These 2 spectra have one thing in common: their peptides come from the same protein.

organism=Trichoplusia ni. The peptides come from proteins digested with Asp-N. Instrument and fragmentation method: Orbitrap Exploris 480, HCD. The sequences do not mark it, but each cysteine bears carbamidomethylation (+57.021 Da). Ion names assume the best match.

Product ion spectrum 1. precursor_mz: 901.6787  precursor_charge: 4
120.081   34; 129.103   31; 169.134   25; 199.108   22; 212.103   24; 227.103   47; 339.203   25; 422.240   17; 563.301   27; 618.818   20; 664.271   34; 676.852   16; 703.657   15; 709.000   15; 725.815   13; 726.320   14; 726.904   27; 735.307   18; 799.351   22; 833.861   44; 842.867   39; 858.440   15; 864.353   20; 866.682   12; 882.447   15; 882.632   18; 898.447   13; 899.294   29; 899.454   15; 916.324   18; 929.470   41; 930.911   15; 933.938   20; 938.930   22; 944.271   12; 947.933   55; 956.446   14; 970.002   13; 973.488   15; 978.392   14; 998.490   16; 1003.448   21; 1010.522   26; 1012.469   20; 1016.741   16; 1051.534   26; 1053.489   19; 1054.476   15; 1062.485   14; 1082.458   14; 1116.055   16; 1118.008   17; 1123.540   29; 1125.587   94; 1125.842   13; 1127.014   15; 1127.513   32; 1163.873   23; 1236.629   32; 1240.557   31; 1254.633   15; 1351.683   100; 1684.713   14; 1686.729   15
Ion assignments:
858.440  y7
929.470  y8 +A
1125.587  y10 +PV
563.301  y10²⁺
1254.633  y11 +E
1351.683  y12 +P
664.271  b5
735.307  b6 +A
864.353  b7 +E
978.392  b8 +N
725.815  b12²⁺
799.351  b13²⁺ +F
1684.713  b14 +S
842.867  b14²⁺
947.933  b16²⁺ +PL
1062.485  b18²⁺ +QT
1127.014  b19²⁺ +E
1125.842  b29³⁺
1010.522  y9-H2O
1236.629  y11-H2O
618.818  y11-H2O²⁺
833.861  b14-H2O²⁺
938.930  b16-H2O²⁺
1003.448  b17-NH3²⁺
1053.489  b18-H2O²⁺
1118.008  b19-H2O²⁺
199.108  internal EP-CO
227.103  internal EP
339.203  internal PLQ
120.081  immonium F
726.320  b12²⁺ iso1
1127.513  b19²⁺ iso1
Putative IDs:
1. DRNYDAENSKQEFSPLQTEPEPVAETRNELP | firm, 99%

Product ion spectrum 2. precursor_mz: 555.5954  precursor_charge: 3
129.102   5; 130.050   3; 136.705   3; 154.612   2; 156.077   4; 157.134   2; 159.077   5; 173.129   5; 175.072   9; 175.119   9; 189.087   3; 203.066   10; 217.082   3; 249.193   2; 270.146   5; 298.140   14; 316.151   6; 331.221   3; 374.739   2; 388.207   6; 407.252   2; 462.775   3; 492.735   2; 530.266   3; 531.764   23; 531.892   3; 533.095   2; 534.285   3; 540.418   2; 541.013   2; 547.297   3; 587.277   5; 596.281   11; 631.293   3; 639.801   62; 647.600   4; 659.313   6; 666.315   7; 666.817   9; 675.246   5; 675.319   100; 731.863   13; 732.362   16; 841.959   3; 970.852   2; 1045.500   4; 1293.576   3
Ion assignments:
175.119  y1 +R
331.221  y2 +R
547.297  y4 +SE
388.207  y6²⁺ +VE
531.764  y9²⁺ +GTE
596.281  y10²⁺ +E
639.801  y11²⁺ +S
675.319  y12²⁺ +A
731.863  y13²⁺ +I
203.066  b2 +DS
316.151  b3 +I
530.266  y4-NH3
659.313  y5-NH3
1045.500  y9-NH3
587.277  y10-H2O²⁺
631.293  y11-NH3²⁺
666.315  y12-H2O²⁺
298.140  b3-H2O
175.072  a2
159.077  internal AS
189.087  internal SE-CO
217.082  internal SE
666.817  y12-H2O²⁺ iso1
732.362  y13²⁺ iso1
Putative IDs:
1. DSIASEGTEVESERR | firm, 99%

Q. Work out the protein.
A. Splicing factor, arginine/serine-rich 15 isoform X1 (LOC113505932, A0A7E5WVQ1).

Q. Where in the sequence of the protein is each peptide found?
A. DSIASEGTEVESERR (1275-1289), DRNYDAENSKQEFSPLQTEPEPVAETRNELP (1311-1341).

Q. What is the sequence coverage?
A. Sequence coverage: 46/1422 residues, 3%.